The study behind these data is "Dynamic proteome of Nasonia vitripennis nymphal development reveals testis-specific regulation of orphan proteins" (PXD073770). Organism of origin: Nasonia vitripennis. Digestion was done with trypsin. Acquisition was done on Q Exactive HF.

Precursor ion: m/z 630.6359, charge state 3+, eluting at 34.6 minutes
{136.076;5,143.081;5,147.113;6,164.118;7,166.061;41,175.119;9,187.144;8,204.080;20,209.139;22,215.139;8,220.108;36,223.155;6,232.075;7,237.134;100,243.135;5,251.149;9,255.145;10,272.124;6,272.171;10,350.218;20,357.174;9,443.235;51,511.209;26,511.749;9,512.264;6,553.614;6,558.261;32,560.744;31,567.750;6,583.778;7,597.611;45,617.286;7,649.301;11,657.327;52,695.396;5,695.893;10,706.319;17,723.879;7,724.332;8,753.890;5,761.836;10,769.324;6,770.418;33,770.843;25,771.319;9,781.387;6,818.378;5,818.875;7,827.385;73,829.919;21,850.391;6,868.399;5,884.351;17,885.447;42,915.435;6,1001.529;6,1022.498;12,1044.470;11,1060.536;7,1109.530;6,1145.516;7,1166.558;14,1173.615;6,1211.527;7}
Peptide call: VHLENMGSHDIVDGNPR (confidence 0.99)
PTMs: none
Formula: C78H124N26O27S
Monoisotopic mass: 1888.8850 Da
Precursor error: +0.5 ppm
Matched intensity: 69%
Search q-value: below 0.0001
Residues the ladder does not order: G14-N15
Peak labels: y1 175.119, y2 272.171, y4 443.235, y5 558.261, y6 657.327, y7 770.418, y8 885.447, y9 1022.498, y9^2+ 511.749, y10 1109.530, y11 1166.558, y11^2+ 583.778, y12^2+ 649.301, y13^2+ 706.319, y14^2+ 770.843, y15^2+ 827.385, y16^3+ 597.611, b2 237.134, b3 350.218, b8 868.399, b10^2+ 560.744, b11^2+ 617.286, y2-17 255.145, y14-18^2+ 761.836, y15-18^2+ 818.378, y15-17^2+ 818.875, b8-18 850.391, a2 209.139, internal LE-28 215.139, internal HL-28 223.155, internal LE 243.135, internal HL 251.149, internal VDG 272.124, internal LEN 357.174